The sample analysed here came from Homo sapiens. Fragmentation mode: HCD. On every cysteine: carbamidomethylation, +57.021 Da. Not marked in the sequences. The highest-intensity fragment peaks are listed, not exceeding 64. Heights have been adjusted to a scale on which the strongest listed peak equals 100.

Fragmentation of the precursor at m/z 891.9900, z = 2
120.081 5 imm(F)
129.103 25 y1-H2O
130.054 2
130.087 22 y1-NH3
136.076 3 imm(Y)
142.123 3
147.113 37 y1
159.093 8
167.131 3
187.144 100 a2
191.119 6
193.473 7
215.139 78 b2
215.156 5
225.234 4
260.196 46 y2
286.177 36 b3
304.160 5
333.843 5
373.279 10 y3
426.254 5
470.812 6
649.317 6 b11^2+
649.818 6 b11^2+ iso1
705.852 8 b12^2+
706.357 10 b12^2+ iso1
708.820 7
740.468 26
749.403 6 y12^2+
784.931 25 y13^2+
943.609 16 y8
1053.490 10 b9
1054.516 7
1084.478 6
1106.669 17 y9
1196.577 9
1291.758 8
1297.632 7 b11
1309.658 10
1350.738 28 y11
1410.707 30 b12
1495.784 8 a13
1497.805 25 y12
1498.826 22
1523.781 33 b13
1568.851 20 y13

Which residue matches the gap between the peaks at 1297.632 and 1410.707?
The gap amounts to 113.075; the matching residue is leucine or isoleucine (L/I) at residue mass 113.084.

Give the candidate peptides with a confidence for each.
TLAFDEYGRPFLIIK (confidence 99%)

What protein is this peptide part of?
T-complex protein 1 subunit epsilon (CCT5, P48643), residues 6 to 20.